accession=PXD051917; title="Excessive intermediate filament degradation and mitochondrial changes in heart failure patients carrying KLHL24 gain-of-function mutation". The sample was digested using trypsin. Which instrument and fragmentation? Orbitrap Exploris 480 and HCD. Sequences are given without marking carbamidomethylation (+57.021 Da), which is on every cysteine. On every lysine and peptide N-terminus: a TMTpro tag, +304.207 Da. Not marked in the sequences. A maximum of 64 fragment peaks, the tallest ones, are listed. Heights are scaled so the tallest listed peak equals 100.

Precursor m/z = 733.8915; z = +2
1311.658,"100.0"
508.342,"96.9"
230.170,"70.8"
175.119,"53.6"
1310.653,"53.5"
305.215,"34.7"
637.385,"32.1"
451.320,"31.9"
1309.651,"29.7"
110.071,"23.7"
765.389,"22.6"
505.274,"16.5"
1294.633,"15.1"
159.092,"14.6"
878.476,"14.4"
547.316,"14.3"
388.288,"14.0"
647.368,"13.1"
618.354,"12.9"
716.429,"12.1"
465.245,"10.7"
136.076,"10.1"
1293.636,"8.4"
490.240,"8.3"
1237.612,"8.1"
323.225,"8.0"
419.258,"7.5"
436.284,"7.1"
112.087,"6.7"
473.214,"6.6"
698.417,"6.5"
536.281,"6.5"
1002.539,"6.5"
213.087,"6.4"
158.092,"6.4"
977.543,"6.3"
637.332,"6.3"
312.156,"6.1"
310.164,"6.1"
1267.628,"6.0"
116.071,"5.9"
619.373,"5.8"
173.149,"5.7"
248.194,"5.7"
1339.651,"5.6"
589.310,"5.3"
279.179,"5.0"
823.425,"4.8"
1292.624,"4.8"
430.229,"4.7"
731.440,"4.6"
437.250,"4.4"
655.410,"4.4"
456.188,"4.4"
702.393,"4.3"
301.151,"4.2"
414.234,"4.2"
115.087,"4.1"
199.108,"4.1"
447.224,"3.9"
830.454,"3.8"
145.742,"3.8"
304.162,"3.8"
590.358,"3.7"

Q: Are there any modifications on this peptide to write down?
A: No modification to report.

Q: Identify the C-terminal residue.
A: R, arginine.

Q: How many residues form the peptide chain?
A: 9 residues.

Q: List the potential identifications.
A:
* CATQLVWER, 0.99

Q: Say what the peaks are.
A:
| m/z | ion |
|---|---|
| 112.087 | imm(R-17) |
| 158.092 | y1-17 |
| 159.092 | imm(W) |
| 175.119 | y1 |
| 304.162 | y2 |
| 305.215 | whole tag |
| 437.250 | a1 |
| 465.245 | b1 |
| 473.214 | y3-17 |
| 490.240 | y3 |
| 536.281 | b2 |
| 589.310 | y4 |
| 637.332 | b3 |
| 702.393 | y5 |
| 765.389 | b4 |
| 830.454 | y6 |
| 878.476 | b5 |
| 977.543 | b6 |
| 1002.539 | y8 |

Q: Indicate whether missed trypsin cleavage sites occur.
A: The peptide contains none.